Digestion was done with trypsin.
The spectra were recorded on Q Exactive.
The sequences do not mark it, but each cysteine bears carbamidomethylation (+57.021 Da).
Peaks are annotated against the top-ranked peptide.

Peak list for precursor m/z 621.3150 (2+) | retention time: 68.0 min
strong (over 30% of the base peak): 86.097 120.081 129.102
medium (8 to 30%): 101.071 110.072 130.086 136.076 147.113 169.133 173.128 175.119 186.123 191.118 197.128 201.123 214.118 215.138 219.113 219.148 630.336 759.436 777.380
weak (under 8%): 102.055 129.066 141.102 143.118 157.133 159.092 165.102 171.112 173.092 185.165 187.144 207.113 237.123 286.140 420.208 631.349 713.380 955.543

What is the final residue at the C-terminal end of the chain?
K (lysine).

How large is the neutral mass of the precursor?
In daltons, 1240.615, from (m/z − 1.00728) × 2.

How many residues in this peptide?
Peptide length = 11 residues.

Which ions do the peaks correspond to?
{"147.113": "y1 +K", "420.208": "y4 +SGE", "777.380": "y7 +M[Oxidation]PL", "219.113": "b2 +FA", "129.102": "y1-H2O", "130.086": "y1-NH3", "713.380": "y7-CH4SO", "191.118": "a2", "173.128": "int LS-CO", "201.123": "int LS", "86.097": "imm(L/I)", "102.055": "imm(E)", "120.081": "imm(F)"}

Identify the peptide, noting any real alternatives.
1) FAFVM[Oxidation]PLSGEK [0.99]

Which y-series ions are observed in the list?
y1, y4 and y7.